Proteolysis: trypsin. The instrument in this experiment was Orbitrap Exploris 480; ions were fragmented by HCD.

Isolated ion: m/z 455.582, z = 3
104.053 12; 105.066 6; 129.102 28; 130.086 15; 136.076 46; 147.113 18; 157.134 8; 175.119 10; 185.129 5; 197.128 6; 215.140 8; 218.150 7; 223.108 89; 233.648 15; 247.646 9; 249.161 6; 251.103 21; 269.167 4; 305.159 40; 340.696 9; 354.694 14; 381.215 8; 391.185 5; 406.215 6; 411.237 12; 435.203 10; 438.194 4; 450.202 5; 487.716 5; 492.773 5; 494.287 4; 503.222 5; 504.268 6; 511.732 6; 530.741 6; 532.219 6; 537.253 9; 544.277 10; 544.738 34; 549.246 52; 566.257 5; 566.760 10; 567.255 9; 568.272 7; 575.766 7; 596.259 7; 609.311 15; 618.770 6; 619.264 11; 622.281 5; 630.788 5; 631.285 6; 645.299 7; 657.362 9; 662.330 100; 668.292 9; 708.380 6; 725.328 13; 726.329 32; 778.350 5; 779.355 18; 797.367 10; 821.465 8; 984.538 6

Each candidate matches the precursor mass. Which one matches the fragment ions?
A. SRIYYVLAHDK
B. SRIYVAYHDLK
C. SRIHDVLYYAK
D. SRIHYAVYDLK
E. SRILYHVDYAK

C, which is SRIHDVLYYAK. In terms of matched b and y ions, the counts are 1 for A, 1 for B, 15 for C, 5 for D and 5 for E.

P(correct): 99%
Marked peaks:
147.113 y1 +K
218.150 y2 +A
381.215 y3 +Y
544.277 y4 +Y
657.362 y5 +L
494.287 b4
247.646 b4++
609.311 b5 +D
305.159 b5++
708.380 b6 +V
354.694 b6++
821.465 b7 +L
411.237 b7++
984.538 b8 +Y
492.773 b8++
129.102 y1-H2O
130.086 y1-NH3
136.076 imm(Y)